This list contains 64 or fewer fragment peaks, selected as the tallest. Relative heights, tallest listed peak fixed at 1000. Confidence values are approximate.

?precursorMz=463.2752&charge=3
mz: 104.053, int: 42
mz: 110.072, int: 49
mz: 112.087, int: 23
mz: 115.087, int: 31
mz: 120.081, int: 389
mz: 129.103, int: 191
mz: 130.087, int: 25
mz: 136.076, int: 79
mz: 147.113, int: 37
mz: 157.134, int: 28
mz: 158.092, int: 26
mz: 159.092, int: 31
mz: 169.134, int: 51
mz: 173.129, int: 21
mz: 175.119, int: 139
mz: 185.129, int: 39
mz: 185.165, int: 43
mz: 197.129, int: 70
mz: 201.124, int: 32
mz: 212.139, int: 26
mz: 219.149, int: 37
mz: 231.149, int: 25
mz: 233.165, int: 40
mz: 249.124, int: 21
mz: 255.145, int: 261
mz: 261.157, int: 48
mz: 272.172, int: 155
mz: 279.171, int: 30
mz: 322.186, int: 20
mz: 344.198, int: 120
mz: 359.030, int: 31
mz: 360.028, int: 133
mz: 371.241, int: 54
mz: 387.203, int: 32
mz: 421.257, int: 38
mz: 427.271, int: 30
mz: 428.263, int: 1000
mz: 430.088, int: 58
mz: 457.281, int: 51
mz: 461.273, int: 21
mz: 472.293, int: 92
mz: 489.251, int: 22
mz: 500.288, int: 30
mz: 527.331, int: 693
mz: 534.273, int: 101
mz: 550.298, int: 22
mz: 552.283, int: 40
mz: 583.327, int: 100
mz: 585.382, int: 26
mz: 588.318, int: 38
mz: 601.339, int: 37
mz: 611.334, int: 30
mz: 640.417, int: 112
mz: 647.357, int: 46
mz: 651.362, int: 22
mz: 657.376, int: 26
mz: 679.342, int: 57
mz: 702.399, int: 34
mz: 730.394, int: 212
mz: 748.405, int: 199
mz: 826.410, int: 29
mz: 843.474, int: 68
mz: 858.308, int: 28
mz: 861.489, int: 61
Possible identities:
* EFKPVFIVGVPR [almost certain]
Elemental formula: C68H106N16O15 | Precursor mass error: +1.0 ppm | Matched intensity: 70% | Backbone bonds with an ion: 7 of 11 | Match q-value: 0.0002 | Source protein: Fatty acyl CoA syntetase 1 (Tb09.160.2770, Q38FC0) | Residues: 357-368 | Organism: Trypanosoma brucei | Neutral mass: 1386.804 Da | Order not fixed by the main ion series: E1-V5
Ion assignments:
ion	m/z
y1	175.119
y2	272.172
y3	371.241
y4	428.263
y5	527.331
y6	640.417
b5	601.339
b6	748.405
b7	861.489
y1-17	158.092
y2-17	255.145
b3-18	387.203
b5-18	583.327
b6-18	730.394
b7-18	843.474
b9-18^2	500.288
a2	249.124
internal-PV-28	169.134
internal-PV	197.129
internal-PVF	344.198
internal-PVFI	457.281
internal-FKPV	472.293
imm R-17	112.087
imm F	120.081

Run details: The sample was taken from Trypanosoma brucei. Conditions of this sample: material: cells; time: bloodstream form. Protease used: trypsin. Acquisition instrument: Q Exactive. These are deconvoluted peaks, so an ion of higher charge, the precursor included, can appear at its 1+ m/z.